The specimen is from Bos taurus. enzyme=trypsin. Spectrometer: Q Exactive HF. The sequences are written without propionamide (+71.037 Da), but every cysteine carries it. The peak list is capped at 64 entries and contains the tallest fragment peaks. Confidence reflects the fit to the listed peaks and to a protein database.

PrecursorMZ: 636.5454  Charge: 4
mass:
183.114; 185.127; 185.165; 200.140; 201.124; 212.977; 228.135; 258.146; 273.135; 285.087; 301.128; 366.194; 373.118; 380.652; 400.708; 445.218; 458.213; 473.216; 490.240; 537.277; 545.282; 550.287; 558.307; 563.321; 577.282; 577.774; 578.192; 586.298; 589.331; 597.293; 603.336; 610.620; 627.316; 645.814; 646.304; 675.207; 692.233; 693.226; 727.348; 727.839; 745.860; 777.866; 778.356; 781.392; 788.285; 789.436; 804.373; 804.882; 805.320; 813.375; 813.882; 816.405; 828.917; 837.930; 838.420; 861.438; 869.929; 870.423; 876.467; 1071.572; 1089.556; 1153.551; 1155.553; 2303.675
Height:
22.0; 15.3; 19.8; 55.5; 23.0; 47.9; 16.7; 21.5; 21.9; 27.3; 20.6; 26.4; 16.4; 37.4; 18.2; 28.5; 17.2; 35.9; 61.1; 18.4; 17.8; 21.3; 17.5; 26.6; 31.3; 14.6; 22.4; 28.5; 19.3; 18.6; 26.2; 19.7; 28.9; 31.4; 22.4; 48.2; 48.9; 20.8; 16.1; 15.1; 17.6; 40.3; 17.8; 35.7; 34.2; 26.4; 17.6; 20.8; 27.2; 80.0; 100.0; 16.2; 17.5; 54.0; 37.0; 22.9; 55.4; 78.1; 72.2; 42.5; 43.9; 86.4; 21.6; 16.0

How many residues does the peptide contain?
Number of residues: 21.

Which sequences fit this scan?
1) WDEM(+15.99)NILATYHPADKDYGLM(+15.99)K - 99%

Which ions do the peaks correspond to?
813.88 [y_14^2 M+1], 1153.55 [y_10], 813.38 [y_14^2], 870.42 [y_15^2 M+1], 869.93 [y_15^2], 837.93 [y_15-64^2], 692.23 [b_5], 675.21 [b_5-17], 1089.56 [y_10-64], 777.87 [y_13^2], 473.22 [int ATYH], 788.29 [b_6-17], 645.81 [y_11^2], 577.28 [y_10^2], 627.32 [y_5], 805.32 [b_6], 563.32 [y_5-64], 578.19 [b_4], 804.88 [y_14-17^2], 545.28 [y_10-64^2], 804.37 [y_14-18^2], 727.35 [y_12^2]

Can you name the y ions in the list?
y5, y10, y11, y12, y13, y14 and y15.

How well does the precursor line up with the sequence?
Against the calculated m/z of 636.5450, the error is +0.6 ppm.

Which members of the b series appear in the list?
b4, b5 and b6.